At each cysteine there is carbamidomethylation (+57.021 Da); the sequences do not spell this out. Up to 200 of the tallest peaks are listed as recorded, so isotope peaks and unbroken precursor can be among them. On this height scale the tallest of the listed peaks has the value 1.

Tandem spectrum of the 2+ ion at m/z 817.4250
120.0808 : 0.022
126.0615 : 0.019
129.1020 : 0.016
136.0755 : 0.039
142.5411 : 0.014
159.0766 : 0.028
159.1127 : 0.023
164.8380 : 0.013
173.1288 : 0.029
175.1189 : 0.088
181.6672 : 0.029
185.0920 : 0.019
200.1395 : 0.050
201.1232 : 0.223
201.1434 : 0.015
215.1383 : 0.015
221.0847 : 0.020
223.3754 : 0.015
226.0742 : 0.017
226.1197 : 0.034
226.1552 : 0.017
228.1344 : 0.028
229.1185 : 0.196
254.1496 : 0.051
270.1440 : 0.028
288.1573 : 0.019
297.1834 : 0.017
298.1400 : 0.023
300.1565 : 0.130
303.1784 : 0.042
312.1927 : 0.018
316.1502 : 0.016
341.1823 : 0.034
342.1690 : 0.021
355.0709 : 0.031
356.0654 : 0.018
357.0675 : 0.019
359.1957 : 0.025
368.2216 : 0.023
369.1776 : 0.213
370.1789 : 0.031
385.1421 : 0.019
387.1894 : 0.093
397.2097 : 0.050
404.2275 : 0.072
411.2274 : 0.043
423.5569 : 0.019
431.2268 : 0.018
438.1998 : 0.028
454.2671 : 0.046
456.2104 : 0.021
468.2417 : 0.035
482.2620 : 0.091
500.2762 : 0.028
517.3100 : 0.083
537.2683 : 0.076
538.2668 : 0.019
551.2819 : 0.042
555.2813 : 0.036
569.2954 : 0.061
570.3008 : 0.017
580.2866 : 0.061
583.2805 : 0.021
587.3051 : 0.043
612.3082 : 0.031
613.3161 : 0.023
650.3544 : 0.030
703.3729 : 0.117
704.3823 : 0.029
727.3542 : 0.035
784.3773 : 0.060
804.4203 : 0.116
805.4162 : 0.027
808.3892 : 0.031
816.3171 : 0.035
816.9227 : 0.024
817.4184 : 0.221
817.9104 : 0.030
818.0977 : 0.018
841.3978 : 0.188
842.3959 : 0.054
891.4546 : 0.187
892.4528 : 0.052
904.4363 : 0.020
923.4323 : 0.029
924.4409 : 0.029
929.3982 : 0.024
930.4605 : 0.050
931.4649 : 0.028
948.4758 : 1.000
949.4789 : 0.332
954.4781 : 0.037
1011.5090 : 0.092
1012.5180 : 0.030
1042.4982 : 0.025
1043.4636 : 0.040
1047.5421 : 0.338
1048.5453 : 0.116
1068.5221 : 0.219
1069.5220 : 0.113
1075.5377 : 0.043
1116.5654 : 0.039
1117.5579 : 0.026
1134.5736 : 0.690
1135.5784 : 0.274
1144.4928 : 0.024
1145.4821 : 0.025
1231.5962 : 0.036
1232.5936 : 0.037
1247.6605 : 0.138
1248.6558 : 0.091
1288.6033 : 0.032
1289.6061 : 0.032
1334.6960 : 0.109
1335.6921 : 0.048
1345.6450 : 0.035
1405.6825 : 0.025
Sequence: DLASLSVGSTGELTQR, probability 0.99
Precursor mass error: +2.2 ppm; Share of listed intensity explained: 64%; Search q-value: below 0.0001; Measured neutral mass: 1632.835 Da
Labelled peaks: 175.1189: y1; 303.1784: y2; 404.2275: y3; 517.3100: y4; 703.3729: y6; 804.4203: y7; 891.4546: y8; 948.4758: y9; 1047.5421: y10; 1134.5736: y11; 1247.6605: y12; 1334.6960: y13; 229.1185: b2; 300.1565: b3; 387.1894: b4; 500.2762: b5; 587.3051: b6; 930.4605: y9-H2O; 1116.5654: y11-H2O; 369.1776: b4-H2O; 482.2620: b5-H2O; 569.2954: b6-H2O; 201.1232: a2; 359.1957: a4; 159.0766: int AS; 215.1383: int LT; 270.1440: int SLS-H2O; 288.1573: int SLS; 370.1789: b4-H2O isotope; 570.3008: b6-H2O isotope; 704.3823: y6 isotope; 892.4528: y8 isotope; 931.4649: y9-H2O isotope; 949.4789: y9 isotope; 1048.5453: y10 isotope; 1135.5784: y11 isotope; 1248.6558: y12 isotope; 1335.6921: y13 isotope
Likely interfering peptide: NINFTNICYTGCR [z=2] - 228.1344: b2; 816.3171: y6; 817.4184: b7; 929.3982: y7; 1144.4928: y9

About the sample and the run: Species sampled: Mycobacterium tuberculosis H37Rv. Protease for the digest: trypsin. The spectra were recorded on Orbitrap Eclipse.